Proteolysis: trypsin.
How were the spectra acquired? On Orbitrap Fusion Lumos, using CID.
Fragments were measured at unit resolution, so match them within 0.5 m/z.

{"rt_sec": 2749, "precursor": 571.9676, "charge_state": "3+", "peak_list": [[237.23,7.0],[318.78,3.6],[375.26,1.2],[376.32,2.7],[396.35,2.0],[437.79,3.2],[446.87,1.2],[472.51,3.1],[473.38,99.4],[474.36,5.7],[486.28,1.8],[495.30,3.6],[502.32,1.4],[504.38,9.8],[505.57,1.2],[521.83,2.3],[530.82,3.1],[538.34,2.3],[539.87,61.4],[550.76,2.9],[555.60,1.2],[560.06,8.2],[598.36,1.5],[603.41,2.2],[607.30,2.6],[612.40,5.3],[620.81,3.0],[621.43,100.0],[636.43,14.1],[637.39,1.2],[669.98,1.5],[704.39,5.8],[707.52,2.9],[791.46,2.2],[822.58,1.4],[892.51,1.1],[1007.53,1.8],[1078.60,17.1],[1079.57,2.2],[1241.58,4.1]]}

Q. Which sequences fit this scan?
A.
1. [+229.1629]-GAGSAMSTDAYPK[+229.1629] (secure, 99%)

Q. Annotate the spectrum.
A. b11++ (621.43), y2 (473.38), b10++ (539.87), b10 (1078.60), y3 (636.43), b9++ (504.38), y2++ (237.23), b6 (704.39), b11-H2O++ (612.40), b11 (1241.58), y3++ (318.78), b9-H2O++ (495.30), b8-H2O++ (437.79), b10-H2O++ (530.82), y4 (707.52), y1 (376.32), y9++ (607.30), b7 (791.46), b10 M+1 (1079.57), b9 (1007.53), b4 (502.32), y3 M+1 (637.39), b8 (892.51)

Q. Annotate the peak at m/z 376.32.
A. m/z 376.32 corresponds to y1, i.e. the last residue (K), charge 1+.